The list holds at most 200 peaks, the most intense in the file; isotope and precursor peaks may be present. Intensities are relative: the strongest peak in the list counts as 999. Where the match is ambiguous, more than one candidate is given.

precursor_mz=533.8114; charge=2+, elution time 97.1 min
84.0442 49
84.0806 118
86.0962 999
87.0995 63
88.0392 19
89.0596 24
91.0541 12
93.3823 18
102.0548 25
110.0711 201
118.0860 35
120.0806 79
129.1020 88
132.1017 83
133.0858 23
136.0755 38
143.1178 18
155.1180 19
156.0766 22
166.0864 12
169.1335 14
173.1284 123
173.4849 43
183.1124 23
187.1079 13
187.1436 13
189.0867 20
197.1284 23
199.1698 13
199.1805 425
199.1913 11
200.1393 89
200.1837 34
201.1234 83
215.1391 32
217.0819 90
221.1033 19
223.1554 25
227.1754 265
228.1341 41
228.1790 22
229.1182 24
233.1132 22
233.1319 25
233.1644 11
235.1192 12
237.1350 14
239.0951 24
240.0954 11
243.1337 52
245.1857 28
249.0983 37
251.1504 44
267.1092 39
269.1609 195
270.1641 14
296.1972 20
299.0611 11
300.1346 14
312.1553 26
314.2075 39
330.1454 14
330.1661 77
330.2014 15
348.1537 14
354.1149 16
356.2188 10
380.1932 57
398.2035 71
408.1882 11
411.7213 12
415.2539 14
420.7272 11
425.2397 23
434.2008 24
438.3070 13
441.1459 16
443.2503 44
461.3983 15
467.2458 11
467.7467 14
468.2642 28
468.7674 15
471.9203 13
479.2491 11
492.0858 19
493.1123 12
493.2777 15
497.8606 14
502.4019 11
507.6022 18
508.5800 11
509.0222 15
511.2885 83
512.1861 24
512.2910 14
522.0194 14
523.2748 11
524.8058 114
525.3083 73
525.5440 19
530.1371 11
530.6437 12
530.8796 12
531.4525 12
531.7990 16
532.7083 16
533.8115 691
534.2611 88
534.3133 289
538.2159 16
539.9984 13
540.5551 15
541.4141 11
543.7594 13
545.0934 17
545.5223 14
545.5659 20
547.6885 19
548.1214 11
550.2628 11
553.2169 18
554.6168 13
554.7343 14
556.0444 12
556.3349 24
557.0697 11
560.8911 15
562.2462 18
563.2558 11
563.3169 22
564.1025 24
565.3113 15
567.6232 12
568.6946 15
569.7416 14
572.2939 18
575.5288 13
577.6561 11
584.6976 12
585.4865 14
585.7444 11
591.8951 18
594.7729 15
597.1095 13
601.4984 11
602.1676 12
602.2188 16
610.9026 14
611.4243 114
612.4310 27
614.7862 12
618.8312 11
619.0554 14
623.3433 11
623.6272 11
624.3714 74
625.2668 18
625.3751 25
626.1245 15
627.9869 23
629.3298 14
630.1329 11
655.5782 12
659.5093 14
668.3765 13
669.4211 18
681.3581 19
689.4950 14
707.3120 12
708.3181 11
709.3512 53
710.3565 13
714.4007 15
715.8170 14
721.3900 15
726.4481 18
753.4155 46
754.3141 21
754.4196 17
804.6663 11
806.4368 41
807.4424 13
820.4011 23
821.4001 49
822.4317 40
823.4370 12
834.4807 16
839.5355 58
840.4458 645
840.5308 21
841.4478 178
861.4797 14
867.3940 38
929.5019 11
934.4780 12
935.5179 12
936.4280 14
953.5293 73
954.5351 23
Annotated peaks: 132.1017 is y1 +L, 269.1609 is y2 +H, 398.2035 is y3 +E, 511.2885 is y4 +L, 624.3714 is y5 +L, 753.4155 is y6 +E, 840.4458 is y7 +S, 420.7272 is y7^2, 953.5293 is y8 +L, 227.1754 is b2 +LL, 314.2075 is b3 +S, 443.2503 is b4 +E, 556.3349 is b5 +L, 669.4211 is b6 +L, 935.5179 is b8 +EH, 468.2642 is b8^2, 251.1504 is y2-H2O, 380.1932 is y3-H2O, 493.2777 is y4-H2O, 822.4317 is y7-H2O, 411.7213 is y7-H2O^2, 296.1972 is b3-H2O, 425.2397 is b4-H2O, 199.1805 is a2, 415.2539 is a4, 524.8058 is parent-H2O^2, 533.8115 is parent^2, 173.1284 is int. LS-CO, 183.1124 is int. LS-H2O, 189.0867 is int. SE-CO, 201.1234 is int. LS, 215.1391 is int. EL-CO, 217.0819 is int. SE, 243.1337 is int. EL, 249.0983 is int. EH-H2O, 267.1092 is int. EH, 312.1553 is int. LSE-H2O, 330.1661 is int. LSE, 356.2188 is int. ELL, 84.0442 is immonium E-H2O, 86.0962 is immonium L/I, 102.0548 is immonium E, 110.0711 is immonium H, 87.0995 is immonium L/I iso1, 200.1837 is a2 iso1, 228.1790 is b2 iso1, 270.1641 is y2 iso1, 468.7674 is b8^2 iso1, 512.2910 is y4 iso1, 525.3083 is parent-H2O^2 iso1, 534.3133 is parent^2 iso1, 625.3751 is y5 iso1, 754.4196 is y6 iso1, 823.4370 is y7-H2O iso1, 841.4478 is y7 iso1, 954.5351 is y8 iso1
Peptide: LLSELLEHL
Estimated probability: 99%
Theoretical neutral mass: 1065.6070 Da | Matched intensity: 67% | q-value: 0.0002 | Protein: Caspase-2 (CASP2, P42575) | Observed mass: 1065.608 Da | Order taken from the database: none

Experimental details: The biological source of the sample is Homo sapiens. HLA-I complexes from SK-N-MC/HLA-A*02:01 cells were immunoprecipitated (bb7.2 then w6/32) and acid-eluted. Peptides were fractionated on monolithic C18 RP-HPLC into pools, then analysed label-free on an Orbitrap Fusion. Conditions of this sample: run type: fraction series; strain: SK-N-MC expressing HLA-A*02:01; material: cells; health: Ewing sarcoma; treatment: interferon gamma; dose: 100 IU/mL; time: 24 h; extract: HLA class I peptides (bb7.2 immunoprecipitation); fraction: 6. A protease was not used on the sample before the peptides were measured. Setup: Orbitrap Fusion, HCD.